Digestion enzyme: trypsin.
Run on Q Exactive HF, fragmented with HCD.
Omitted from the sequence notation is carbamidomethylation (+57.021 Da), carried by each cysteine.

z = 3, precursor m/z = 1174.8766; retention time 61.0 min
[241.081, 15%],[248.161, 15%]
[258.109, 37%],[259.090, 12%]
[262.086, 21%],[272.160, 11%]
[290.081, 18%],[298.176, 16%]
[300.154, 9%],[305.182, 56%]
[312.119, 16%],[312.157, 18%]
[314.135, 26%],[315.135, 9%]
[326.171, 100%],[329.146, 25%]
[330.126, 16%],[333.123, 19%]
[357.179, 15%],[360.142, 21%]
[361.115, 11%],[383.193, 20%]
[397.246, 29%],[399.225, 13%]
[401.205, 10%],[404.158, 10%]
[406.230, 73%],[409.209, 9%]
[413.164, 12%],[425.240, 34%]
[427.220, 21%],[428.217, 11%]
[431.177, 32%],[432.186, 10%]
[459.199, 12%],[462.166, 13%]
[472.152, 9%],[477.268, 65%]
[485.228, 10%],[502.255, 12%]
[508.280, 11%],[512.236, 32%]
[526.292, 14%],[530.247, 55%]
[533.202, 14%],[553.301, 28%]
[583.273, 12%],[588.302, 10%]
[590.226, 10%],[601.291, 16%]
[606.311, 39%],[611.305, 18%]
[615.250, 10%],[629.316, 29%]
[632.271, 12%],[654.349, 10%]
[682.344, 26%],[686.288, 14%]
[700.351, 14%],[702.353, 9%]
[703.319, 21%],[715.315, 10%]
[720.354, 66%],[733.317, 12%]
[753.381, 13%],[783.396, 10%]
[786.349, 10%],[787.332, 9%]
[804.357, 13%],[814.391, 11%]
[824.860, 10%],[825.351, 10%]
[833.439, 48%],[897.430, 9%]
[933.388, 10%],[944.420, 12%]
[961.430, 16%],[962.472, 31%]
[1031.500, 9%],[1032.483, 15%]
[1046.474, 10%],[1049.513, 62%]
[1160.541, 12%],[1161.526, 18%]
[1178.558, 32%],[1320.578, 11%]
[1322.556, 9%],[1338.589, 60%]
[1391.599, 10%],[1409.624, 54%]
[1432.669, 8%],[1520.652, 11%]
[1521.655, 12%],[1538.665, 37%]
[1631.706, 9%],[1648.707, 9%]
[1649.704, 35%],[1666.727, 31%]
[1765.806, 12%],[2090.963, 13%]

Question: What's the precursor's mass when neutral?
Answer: Subtract 1.00728 from the m/z and multiply the result by 3: 3521.608 Da.

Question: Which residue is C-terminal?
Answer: Lysine, symbol K.

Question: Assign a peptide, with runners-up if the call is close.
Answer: VTEEAVANM(+15.99)AEGLTPDLVQEACESELNEATGTK (prob. 98%)

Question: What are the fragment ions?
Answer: 248.161 -> y(2) +TK | 305.182 -> y(3) +G | 406.230 -> y(4) +T | 477.268 -> y(5) +A | 606.311 -> y(6) +E | 720.354 -> y(7) +N | 833.439 -> y(8) +L | 962.472 -> y(9) +E | 1049.513 -> y(10) +S | 1178.558 -> y(11) +E | 1338.589 -> y(12) +C | 1409.624 -> y(13) +A | 1538.665 -> y(14) +E | 1666.727 -> y(15) +Q | 1765.806 -> y(16) +V | 2090.963 -> y(19) +PDL | 530.247 -> b(5) | 629.316 -> b(6) +V | 700.351 -> b(7) +A | 814.391 -> b(8) +N | 961.430 -> b(9) +M(+15.99) | 1432.669 -> b(14) | 588.302 -> y(6)-H2O | 1031.500 -> y(10)-H2O | 1160.541 -> y(11)-H2O | 1320.578 -> y(12)-H2O | 1520.652 -> y(14)-H2O | 1648.707 -> y(15)-H2O | 1649.704 -> y(15)-NH3 | 824.860 -> y(15)-H2O²⁺ | 825.351 -> y(15)-NH3²⁺ | 312.157 -> b(3)-H2O | 512.236 -> b(5)-H2O | 611.305 -> b(6)-H2O | 682.344 -> b(7)-H2O | 897.430 -> b(9)-CH4SO | 502.255 -> a(5) | 258.109 -> QE internal | 262.086 -> NM(+15.99) internal | 272.160 -> GLT internal | 290.081 -> CE internal | 300.154 -> EAV internal | 314.135 -> TPD internal | 326.171 -> PDL internal | 329.146 -> QEA internal | 333.123 -> ANM(+15.99) internal | 357.179 -> VQE internal | 360.142 -> TEE internal | 401.205 -> EGLT internal | 404.158 -> ANM(+15.99)A internal | 425.240 -> PDLV internal | 427.220 -> LTPD internal | 428.217 -> VQEA internal | 431.177 -> TEEA internal | 462.166 -> NM(+15.99)AE internal | 553.301 -> PDLVQ internal | 1521.655 -> y(14)-H2O 13C

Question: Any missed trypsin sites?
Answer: None.

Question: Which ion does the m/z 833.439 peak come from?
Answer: You are looking at y(8) at m/z 833.439, which corresponds to the last 8 residues (LNEATGTK), charge 1+.

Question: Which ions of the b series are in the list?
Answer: b5, b6, b7, b8, b9 and b14.